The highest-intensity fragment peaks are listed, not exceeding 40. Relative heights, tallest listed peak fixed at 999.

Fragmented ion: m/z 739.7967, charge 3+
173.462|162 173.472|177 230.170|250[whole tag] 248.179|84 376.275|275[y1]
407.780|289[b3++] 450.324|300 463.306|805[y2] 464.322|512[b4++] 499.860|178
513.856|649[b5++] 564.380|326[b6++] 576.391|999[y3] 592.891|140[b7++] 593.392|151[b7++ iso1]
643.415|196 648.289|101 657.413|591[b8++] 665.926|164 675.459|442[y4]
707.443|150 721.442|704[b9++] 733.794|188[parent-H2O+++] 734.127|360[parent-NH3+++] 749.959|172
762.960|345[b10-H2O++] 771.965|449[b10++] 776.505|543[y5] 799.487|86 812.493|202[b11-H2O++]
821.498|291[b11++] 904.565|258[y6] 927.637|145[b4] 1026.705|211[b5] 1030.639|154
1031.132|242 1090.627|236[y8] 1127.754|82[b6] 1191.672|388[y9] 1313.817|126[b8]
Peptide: (tmt)-K(tmt)LNLVTGEQTVLSK(tmt)
Est. probability: 99%
Could also be: none
Modified residues: a TMT 6/10/11-plex tag on the N-terminus, a TMT 6/10/11-plex tag on K1 and a TMT 6/10/11-plex tag on K14 | Precursor mass error: -1.3 ppm | Share of listed intensity explained: 82% | Backbone bonds with an ion: 11 of 13

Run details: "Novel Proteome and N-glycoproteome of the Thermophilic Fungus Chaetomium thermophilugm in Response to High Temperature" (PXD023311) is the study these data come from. The biological material was derived from Thermochaetoides thermophila. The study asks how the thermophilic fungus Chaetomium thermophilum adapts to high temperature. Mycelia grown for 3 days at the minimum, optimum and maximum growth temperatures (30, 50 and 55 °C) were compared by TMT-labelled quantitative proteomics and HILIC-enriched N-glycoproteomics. Sample conditions: strain: CGMCC 3.17990; material: mycelium; medium: CCM medium; time: 3 days growth; temperature: 30, 50 and 55 °C mixed in one TMT set; fraction: 5. Protein digestion was performed with trypsin. MS instrument: Q Exactive Plus | fragmentation: HCD.